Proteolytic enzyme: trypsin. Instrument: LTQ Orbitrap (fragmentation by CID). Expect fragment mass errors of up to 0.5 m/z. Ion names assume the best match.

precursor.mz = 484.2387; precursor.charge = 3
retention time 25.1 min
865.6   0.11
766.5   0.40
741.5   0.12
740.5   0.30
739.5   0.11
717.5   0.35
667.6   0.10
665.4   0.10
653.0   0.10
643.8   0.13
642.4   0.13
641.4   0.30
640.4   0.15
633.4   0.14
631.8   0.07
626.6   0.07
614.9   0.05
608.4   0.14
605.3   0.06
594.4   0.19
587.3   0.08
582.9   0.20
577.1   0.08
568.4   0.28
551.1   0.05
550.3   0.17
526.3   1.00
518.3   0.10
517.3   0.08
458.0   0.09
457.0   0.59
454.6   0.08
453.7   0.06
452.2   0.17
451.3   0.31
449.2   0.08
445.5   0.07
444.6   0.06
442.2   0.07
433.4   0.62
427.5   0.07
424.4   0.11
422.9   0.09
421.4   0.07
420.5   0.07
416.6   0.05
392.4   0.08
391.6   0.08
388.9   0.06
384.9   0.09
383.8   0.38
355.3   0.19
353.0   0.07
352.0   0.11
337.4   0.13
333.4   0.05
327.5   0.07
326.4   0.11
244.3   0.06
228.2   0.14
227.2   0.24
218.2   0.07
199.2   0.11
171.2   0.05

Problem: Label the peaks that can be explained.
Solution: 218.2 -> y2; 333.4 -> y5^2; 355.3 -> y3; 383.8 -> y6^2; 422.9 -> y11^3; 433.4 -> y7^2; 518.3 -> y4; 526.3 -> y9^2; 582.9 -> y10^2; 608.4 -> b11-18^2; 633.4 -> y11^2; 643.8 -> b12-18^2; 653.0 -> b12^2 or y12-18^2; 665.4 -> y5; 766.5 -> y6

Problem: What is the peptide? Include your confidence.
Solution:
* QGTLSVVTM[Oxidation]YHAK (firm, 99%)

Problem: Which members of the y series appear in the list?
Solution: y2, y3, y4, y5, y6, y7, y9, y10 and y11.

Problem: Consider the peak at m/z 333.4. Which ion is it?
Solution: That's y5^2 at m/z 333.4, in other words the last 5 residues (MYHAK), charge 2+.

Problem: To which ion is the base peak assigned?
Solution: It is y9^2 at m/z 526.3: the last 9 residues (SVVTMYHAK), charge 2+.

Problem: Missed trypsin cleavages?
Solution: There are none.